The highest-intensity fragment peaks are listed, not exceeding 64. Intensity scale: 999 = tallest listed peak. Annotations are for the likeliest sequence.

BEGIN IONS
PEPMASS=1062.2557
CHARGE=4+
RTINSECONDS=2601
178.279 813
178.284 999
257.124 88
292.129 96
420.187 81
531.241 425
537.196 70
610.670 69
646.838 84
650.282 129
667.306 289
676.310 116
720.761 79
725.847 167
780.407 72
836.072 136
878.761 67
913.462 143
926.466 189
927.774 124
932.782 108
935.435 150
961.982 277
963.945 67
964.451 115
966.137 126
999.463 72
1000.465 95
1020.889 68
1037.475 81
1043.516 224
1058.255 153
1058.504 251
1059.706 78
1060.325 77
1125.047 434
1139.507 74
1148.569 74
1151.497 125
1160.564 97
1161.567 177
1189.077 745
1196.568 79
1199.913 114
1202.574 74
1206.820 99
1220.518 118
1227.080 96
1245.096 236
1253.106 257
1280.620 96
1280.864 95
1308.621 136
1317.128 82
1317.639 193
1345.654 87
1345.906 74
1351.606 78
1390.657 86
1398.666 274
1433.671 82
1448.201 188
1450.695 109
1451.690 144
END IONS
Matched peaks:
531.241 → y5
913.462 → y9
926.466 → y17²⁺
961.982 → y18²⁺ +A
1043.516 → y19²⁺ +Y
1125.047 → y20²⁺ +Y
1160.564 → y21²⁺ +A
1189.077 → y22²⁺ +G
1253.106 → y23²⁺ +Q
1317.128 → y24²⁺ +Q
1398.666 → y25²⁺ +Y
932.782 → y25³⁺
1448.201 → y26²⁺ +V
1161.567 → y33³⁺
537.196 → b5
650.282 → b6 +I
1151.497 → b12
1351.606 → b14 +SI
1450.695 → b15 +V
1308.621 → y24-NH3²⁺
1220.518 → b13-H2O
257.124 → int. QQ
292.129 → int. YQ
420.187 → int. YQQ
1317.639 → y24²⁺ 13C
1451.690 → b15 13C
Interpretation: STNSM[Oxidation]INTGSAASIVYQQGAYYANGEFIQIHPTAIPGDDK (fairly confident, 90%)
Modified residues: oxidation on M5 | Precursor mass error: -0.6 ppm | Intensity explained: 47% | Cleavages seen: 16 of 39 | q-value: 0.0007 | Source protein: Succinate dehydrogenase flavoprotein subunit (sdhA, P08065) | Organism: Bacillus subtilis

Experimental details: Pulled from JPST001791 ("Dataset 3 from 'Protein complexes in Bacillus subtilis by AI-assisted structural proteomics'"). The sample analysed here came from Bacillus subtilis subsp. subtilis str. 168. Conditions of this sample: strain: 168; material: cells, soluble proteome; treatment: in-cell crosslinking with DSSO; extract: crosslinked peptides enriched by cation exchange and size exclusion chromatography. Peptides were generated by digestion with trypsin. Run on Orbitrap Fusion Lumos.